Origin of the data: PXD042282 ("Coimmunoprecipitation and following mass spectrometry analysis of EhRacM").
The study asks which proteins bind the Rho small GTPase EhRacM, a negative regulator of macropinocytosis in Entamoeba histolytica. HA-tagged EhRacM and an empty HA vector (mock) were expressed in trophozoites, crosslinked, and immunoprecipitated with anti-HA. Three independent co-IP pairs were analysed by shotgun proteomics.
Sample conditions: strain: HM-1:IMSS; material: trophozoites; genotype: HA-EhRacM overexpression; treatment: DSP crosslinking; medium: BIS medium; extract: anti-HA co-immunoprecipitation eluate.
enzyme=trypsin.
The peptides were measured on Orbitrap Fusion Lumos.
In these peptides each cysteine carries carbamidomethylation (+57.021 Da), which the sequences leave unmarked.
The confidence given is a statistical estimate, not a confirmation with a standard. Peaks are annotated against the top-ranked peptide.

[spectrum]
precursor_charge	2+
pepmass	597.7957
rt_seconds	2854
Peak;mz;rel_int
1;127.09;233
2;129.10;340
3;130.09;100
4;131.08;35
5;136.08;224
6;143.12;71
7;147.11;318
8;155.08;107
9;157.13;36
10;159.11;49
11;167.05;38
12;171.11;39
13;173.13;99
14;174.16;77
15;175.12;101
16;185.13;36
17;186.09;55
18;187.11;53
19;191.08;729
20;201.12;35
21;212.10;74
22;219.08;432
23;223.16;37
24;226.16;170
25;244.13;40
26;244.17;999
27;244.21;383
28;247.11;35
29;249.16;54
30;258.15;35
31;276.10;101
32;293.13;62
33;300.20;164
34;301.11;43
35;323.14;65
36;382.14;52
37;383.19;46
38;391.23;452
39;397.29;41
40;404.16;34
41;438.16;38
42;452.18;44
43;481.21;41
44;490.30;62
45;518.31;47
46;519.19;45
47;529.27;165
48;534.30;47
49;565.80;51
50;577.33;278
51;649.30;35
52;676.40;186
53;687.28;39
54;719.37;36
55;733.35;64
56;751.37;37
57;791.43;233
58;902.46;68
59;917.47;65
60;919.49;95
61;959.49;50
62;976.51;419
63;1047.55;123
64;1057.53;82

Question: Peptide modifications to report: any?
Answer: Yes. What should be reported: oxidation on M1.

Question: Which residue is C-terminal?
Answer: Lysine, K.

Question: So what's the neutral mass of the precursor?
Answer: 1193.577 Da, i.e. (m/z − 1.00728) × 2.

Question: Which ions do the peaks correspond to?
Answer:
147.11  y1
244.17  y2
391.23  y3
490.30  y4
577.33  y5
676.40  y6
791.43  y7
919.49  y8
976.51  y9
1047.55  y10
219.08  b2
276.10  b3
404.16  b4
519.19  b5
129.10  y1-H2O
130.09  y1-NH3
226.16  y2-H2O
902.46  y8-NH3
959.49  y9-NH3
155.08  b2-CH4SO
212.10  b3-CH4SO
687.28  b7-H2O
191.08  a2
565.80  parent-CH4SO 2+
159.11  internal VS-CO
186.09  internal GQ
187.11  internal VS
301.11  internal GQD

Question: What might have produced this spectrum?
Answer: M(+15.99)AGQDVSVFPK
How sure: secure, 99%
Lower-ranked matches: none found

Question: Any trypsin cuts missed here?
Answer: No, none.

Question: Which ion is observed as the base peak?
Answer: The ion y2 gives the peak at m/z 244.17; it corresponds to the last 2 residues (PK), charge 1+.

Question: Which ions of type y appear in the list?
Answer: y1, y2, y3, y4, y5, y6, y7, y8, y9 and y10.

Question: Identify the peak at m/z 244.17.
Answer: The annotation at m/z 244.17 is y2, which stands for the last 2 residues (PK), charge 1+.